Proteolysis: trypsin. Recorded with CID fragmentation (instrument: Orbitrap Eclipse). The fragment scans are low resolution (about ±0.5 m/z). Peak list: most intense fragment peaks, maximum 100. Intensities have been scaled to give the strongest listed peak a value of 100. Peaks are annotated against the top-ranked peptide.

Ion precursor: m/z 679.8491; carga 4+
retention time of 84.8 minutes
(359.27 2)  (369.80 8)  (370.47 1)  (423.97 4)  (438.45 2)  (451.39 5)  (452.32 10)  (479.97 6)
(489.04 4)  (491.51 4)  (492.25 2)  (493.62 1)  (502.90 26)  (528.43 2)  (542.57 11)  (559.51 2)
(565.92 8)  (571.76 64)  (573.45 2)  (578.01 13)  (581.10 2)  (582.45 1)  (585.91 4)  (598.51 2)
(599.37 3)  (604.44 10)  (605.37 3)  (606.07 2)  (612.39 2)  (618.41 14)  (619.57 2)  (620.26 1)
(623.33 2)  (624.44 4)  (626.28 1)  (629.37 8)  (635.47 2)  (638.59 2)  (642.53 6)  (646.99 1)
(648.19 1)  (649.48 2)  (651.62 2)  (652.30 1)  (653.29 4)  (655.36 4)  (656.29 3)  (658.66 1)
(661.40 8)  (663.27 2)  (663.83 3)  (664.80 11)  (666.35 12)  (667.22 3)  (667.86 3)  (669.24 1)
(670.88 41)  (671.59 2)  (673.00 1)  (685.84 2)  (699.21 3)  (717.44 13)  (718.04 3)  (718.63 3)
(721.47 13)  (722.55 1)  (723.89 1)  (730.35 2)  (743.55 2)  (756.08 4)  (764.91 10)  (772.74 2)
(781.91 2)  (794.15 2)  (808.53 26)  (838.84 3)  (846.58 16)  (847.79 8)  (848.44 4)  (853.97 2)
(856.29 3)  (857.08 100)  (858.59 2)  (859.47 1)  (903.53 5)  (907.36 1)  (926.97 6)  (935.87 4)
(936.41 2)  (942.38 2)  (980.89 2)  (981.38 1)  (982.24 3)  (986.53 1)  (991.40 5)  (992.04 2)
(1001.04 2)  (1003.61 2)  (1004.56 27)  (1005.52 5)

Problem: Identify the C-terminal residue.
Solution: Lysine (K)

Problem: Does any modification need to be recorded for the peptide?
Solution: Yes. Reportable: a TMTpro tag on the N-terminus and a TMTpro tag on K19.

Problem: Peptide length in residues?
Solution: 19 amino acid residues.

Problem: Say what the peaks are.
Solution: 451.39 = y(1), 578.01 = y(7)++, 764.91 = y(11)++, 808.53 = y(12)++, 857.08 = y(13)++, 571.76 = y(13)+++, 604.44 = b(2), 846.58 = b(4), 903.53 = b(5), 1004.56 = b(6), 502.90 = b(6)++, 664.80 = b(10)-H2O++, 717.44 = b(3) or b(11)++, 721.47 = y(10)++ or y(3)-NH3, 605.37 = b(2) 13C, 1005.52 = b(6) 13C

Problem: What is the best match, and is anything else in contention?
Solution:
- [+304.2071]-WLLEGTPSSASEGDEDMRK[+304.2071] - high, 99%

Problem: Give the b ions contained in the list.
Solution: b2, b4, b5 and b6.

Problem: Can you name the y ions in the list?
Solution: y1, y7, y11, y12 and y13.

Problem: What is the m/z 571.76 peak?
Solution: Peak at m/z 571.76, assigned y(13)+++: the last 13 residues (PSSASEGDEDMRK), charge 3+.